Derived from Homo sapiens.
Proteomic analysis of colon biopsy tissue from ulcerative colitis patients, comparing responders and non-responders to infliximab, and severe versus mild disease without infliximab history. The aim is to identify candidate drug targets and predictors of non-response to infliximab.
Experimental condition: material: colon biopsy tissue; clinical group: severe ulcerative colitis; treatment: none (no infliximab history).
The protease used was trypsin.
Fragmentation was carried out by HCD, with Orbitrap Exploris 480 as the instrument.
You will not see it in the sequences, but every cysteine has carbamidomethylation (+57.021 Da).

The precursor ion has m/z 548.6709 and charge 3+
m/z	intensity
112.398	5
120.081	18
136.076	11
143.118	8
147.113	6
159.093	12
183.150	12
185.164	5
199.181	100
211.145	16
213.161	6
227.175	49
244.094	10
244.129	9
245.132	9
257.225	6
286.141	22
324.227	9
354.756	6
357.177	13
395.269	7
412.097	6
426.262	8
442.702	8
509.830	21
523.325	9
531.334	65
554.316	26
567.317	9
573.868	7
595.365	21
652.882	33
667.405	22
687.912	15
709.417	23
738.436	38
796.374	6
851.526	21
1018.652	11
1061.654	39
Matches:
* LLLDGAPLIAIHK[Carbamyl]AR (85%)
Monoisotopic mass: 1642.9883 Da; Precursor error: +1.6 ppm; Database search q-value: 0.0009; Organism: Homo sapiens; Neutral mass: 1642.991 Da; Order not fixed by the main ion series: G5-A6, P7-L8, H12-R15
Peak assignments: 183.15 int(PL-CO) | 199.18 a2 | 211.15 int(PL) | 227.18 b2 | 244.09 int(DGA) | 286.14 int(LDG) | 324.23 int(PLI) | 357.18 int(LDGA) | 426.26 y7++ | 531.33 y9++ | 554.32 y4 | 595.37 y11++ | 652.88 y12++ | 667.41 y5 | 709.42 y13++ | 738.44 y6 | 851.53 y7 | 1061.65 y9